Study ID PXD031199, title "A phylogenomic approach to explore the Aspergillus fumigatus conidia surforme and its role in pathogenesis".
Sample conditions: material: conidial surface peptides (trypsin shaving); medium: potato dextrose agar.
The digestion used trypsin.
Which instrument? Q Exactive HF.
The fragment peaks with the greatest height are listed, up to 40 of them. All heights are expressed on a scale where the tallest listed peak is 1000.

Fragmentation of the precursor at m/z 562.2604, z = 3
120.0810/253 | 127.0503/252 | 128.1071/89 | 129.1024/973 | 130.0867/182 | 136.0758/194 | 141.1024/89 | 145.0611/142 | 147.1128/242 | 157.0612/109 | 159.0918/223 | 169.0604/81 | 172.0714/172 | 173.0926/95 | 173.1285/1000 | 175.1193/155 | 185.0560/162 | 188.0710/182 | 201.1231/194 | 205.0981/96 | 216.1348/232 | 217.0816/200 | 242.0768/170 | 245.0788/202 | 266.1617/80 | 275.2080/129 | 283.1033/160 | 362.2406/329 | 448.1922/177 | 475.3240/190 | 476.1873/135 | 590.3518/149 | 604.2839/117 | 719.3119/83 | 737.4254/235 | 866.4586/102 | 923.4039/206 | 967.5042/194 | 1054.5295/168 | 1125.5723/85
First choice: GSDEGNASTEFDISKK - firm
PTMs: none | Chemical formula: C69H109N19O30 | Precursor mass error: +0.4 ppm | Intensity explained: 46% | Bonds covered: 11 of 15 | Order not shown by the fragments: G1-S2, D3-N6
Explained peaks: 120.0810 -> imm(F) | 127.0503 -> b2-H2O | 129.1024 -> y1-H2O | 130.0867 -> y1-NH3 | 145.0611 -> b2 | 147.1128 -> y1 | 242.0768 -> b3-H2O | 275.2080 -> y2 | 362.2406 -> y3 | 475.3240 -> y4 | 590.3518 -> y5 | 737.4254 -> y6 | 866.4586 -> y7 | 967.5042 -> y8 | 1054.5295 -> y9 | 1125.5723 -> y10